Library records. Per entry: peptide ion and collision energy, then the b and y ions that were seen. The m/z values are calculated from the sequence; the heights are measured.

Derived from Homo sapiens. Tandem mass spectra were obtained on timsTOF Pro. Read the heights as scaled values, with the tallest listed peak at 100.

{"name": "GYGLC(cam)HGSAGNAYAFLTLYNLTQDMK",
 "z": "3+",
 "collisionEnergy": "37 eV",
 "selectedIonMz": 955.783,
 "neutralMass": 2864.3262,
 "mz_array": [521.239, 573.243, 613.808, 622.286, 690.294, 735.371, 743.884, 763.828, 820.370, 849.413, 870.894, 903.378, 927.436, 1012.477, 1122.531, 1125.561, 1226.609, 1294.597, 1379.580],
 "intensity_array": [90, 80, 47, 58, 37, 100, 63, 85, 41, 35, 41, 48, 46, 32, 59, 34, 31, 79, 47],
 "label": ["y4", "b12++", "y10++", "y5", "b14++", "y6", "y12++", "b15++", "b16++", "y7", "b17++", "b9", "b18++", "y8", "b21++", "y9", "y10", "b24++", "b14"]}

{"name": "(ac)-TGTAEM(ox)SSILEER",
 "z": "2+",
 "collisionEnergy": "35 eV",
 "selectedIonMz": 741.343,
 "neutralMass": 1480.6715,
 "mz_array": [304.162, 546.288, 659.372, 746.404, 833.436, 980.472],
 "intensity_array": [94, 100, 96, 81, 96, 67],
 "label": ["y2", "y4", "y5", "y6", "y7", "y8"]}

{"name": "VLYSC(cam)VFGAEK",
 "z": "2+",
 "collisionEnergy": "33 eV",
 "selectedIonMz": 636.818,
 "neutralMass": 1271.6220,
 "mz_array": [404.214, 551.282, 650.351, 810.381, 897.413, 1060.477, 1173.561],
 "intensity_array": [96, 26, 92, 87, 92, 96, 100],
 "label": ["y4", "y5", "y6", "y7", "y8", "y9", "y10"]}

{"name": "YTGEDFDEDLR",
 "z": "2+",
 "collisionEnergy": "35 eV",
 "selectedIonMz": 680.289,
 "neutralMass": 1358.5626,
 "mz_array": [265.118, 288.203, 322.140, 451.182, 532.273, 566.209, 647.299, 713.278, 794.368, 828.305, 909.395, 1038.438, 1095.459, 1196.507],
 "intensity_array": [73, 92, 38, 56, 49, 84, 41, 37, 10, 32, 100, 41, 85, 79],
 "label": ["b2", "y2", "b3", "b4", "y4", "b5", "y5", "b6", "y6", "b7", "y7", "y8", "y9", "y10"]}

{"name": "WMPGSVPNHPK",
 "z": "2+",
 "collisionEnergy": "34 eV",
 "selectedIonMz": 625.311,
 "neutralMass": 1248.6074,
 "mz_array": [559.233, 592.320, 691.389, 778.421, 835.442, 932.495],
 "intensity_array": [30, 37, 52, 5, 100, 12],
 "label": ["b5", "y5", "y6", "y7", "y8", "y9"]}

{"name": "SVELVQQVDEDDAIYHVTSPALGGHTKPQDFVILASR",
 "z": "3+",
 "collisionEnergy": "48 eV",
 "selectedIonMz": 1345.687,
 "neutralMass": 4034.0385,
 "mz_array": [316.150, 429.234, 528.303, 784.420, 883.488],
 "intensity_array": [72, 100, 64, 43, 50],
 "label": ["b3", "b4", "b5", "b7", "b8"]}